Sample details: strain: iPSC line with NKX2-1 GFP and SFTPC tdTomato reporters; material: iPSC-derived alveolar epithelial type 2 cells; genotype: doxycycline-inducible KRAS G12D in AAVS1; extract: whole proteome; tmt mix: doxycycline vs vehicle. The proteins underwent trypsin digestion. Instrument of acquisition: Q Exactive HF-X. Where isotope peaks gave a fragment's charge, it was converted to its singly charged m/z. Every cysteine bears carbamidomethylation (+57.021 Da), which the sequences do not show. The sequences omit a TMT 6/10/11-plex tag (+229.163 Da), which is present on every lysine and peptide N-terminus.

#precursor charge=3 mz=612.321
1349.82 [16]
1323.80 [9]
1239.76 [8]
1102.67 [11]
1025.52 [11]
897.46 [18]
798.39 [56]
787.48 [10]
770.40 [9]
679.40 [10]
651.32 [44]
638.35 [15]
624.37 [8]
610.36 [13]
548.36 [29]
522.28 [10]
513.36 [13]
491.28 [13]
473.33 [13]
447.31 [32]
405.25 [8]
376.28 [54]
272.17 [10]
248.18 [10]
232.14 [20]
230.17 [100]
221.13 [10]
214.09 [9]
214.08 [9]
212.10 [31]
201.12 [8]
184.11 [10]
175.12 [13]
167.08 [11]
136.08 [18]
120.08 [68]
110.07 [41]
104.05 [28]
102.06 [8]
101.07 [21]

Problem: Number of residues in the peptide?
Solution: Residues: 11.

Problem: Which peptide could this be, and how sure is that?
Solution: YEEFVQMMTAK
Chance of being right: 99%
Next best: n/a

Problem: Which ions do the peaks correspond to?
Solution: 376.28 is y1 | 447.31 is y2 | 548.36 is y3 | 679.40 is y4 | 522.28 is b2 | 651.32 is b3 | 798.39 is b4 | 897.46 is b5 | 1025.52 is b6 | 770.40 is a4 | 101.07 is immonium Q | 102.06 is immonium E | 104.05 is immonium M | 120.08 is immonium F | 136.08 is immonium Y | 230.17 is cleaved tag

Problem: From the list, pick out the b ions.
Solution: b2, b3, b4, b5 and b6.

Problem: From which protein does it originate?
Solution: Calmodulin-1 (CALM1, P0DP23), residues 139 to 149.

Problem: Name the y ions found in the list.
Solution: y1, y2, y3 and y4.

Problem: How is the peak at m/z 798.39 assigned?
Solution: m/z 798.39 is due to b4, that is, the first 4 residues (YEEF), charge 1+.